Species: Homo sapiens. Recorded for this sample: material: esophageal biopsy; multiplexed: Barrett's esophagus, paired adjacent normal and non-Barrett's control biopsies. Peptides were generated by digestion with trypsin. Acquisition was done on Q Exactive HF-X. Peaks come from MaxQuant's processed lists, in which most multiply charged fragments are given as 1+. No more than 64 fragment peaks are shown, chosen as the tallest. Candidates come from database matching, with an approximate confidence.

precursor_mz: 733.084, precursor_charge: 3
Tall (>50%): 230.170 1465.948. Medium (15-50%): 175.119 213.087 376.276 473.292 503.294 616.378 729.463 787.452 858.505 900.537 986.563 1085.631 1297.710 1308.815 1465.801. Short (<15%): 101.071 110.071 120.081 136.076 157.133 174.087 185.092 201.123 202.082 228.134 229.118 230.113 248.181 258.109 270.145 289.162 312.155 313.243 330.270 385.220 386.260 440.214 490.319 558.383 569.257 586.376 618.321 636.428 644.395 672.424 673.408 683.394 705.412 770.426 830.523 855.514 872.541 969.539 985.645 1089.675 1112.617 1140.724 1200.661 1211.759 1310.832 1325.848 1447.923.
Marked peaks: 101.071 -> immonium Q | 174.087 -> a2 | 175.119 -> y1 | 202.082 -> b2 | 230.170 -> cleaved tag | 312.155 -> internal PDV | 385.220 -> y3-NH3 | 440.214 -> internal PDVQ | 503.294 -> y4 | 558.383 -> internal SLK(+229.16) | 569.257 -> internal PDVQE | 586.376 -> internal LK(+229.16)D | 616.378 -> y5 | 672.424 -> b4 | 673.408 -> internal SLK(+229.16)D | 729.463 -> y6 | 770.426 -> b5-NH3 | 787.452 -> b5 | 858.505 -> y7 | 872.541 -> a6 | 900.537 -> b6 | 969.539 -> y8-NH3 | 986.563 -> y8 | 1085.631 -> y9 | 1112.617 -> b8 | 1200.661 -> y10 | 1297.710 -> y11
Candidates:
1. NSLK(+229.16)DLPDVQELITQVR (0.99)
Chemical formula: C93[13C]4H166N25[15N]O31
Monoisotopic mass: 2196.2317 Da
Bonds covered: 12 of 16
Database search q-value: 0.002
Taxon: Homo sapiens
Precursor neutral mass: 2196.230 Da